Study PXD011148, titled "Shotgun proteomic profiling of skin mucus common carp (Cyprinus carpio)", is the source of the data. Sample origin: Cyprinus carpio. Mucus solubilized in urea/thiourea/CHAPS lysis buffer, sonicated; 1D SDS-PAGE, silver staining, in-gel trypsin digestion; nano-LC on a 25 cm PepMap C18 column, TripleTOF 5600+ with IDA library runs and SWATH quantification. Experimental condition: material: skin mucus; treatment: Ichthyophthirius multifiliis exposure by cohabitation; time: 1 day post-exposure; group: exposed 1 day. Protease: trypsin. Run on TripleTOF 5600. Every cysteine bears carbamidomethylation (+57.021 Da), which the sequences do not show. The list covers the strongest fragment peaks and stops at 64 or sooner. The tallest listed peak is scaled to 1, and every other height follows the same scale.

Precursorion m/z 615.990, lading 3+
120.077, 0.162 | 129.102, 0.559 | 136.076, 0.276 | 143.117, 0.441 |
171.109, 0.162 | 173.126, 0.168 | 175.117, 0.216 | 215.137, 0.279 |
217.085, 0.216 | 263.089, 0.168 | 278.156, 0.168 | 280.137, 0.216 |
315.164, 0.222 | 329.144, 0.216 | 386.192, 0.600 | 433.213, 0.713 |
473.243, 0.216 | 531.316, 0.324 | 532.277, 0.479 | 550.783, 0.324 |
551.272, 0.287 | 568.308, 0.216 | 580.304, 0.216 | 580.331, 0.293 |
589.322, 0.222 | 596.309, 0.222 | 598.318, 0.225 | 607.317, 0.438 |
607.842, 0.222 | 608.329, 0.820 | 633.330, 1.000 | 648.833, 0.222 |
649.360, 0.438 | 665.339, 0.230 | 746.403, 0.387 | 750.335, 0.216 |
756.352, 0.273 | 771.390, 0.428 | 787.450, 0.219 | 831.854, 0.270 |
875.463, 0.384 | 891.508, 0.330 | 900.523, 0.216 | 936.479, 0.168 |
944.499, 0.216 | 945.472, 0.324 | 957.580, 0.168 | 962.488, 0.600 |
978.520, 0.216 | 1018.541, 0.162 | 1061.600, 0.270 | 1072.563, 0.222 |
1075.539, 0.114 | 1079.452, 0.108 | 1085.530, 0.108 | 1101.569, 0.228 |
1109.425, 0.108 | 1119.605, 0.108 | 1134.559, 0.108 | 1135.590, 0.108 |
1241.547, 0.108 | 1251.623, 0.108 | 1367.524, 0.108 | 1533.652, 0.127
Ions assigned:
y1 +R	175.117
y4 +SNG	433.213
y5 +V	532.277
y6 +T	633.330
y7 +L	746.403
y8 +E	875.463
y9 +S	962.488
b3 +SIN	315.164
b5 +RH	608.329
b6 +Y	771.390
b6++	386.192
b9++ +ISE	550.783
b10++ +L	607.317
y9-NH3	945.472
y9-NH3++	473.243
b10-H2O++	598.318
b11-H2O++	648.833
a2	173.126
a5	580.331
int LT	215.137
immonium Y	136.076
Hits:
#1 SINRHYISELTVSNGR (confidence 99%)
Molecular formula: C78H128N26O26 | Explained intensity: 49% | Protein: Uncharacterized protein (A0A9R1SM76) | Protein positions: 77-92 | Protein's organism: Cyprinus carpio | Measured neutral mass: 1844.948 Da | Residues whose order the peaks leave open: S1-N3, R4-H5, S13-G15